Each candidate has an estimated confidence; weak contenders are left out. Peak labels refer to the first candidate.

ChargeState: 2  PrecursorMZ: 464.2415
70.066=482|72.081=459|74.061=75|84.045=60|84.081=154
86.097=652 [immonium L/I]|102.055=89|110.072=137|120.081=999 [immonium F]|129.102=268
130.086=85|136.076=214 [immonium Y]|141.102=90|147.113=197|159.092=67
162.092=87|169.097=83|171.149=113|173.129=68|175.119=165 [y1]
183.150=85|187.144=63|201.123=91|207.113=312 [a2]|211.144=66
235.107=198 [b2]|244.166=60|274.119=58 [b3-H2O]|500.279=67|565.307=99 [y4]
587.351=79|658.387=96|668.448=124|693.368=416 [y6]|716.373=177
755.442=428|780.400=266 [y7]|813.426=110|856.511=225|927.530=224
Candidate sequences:
#1 FSGAYNLR [firm]
Modified residues: none
Formula: C42H62N12O12
Calculated monoisotopic mass: 926.4610 Da
Explained intensity: 43%
Backbone bonds with an ion: 4 of 7
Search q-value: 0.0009
Precursor neutral mass: 926.468 Da
Order not fixed by the main ion series: G3-A4, Y5-L7

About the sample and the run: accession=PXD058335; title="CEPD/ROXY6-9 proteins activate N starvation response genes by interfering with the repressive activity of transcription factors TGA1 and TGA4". The biological source of the sample is Arabidopsis thaliana. Recorded for this sample: strain: Col-0; material: root; treatment: biotin 150 µM, 1 h; extract: streptavidin pull-down of biotinylated proteins. The protease here was trypsin. The experiment used Q Exactive HF as its mass spectrometer. Peaks come from MaxQuant's processed lists, in which most multiply charged fragments are given as 1+.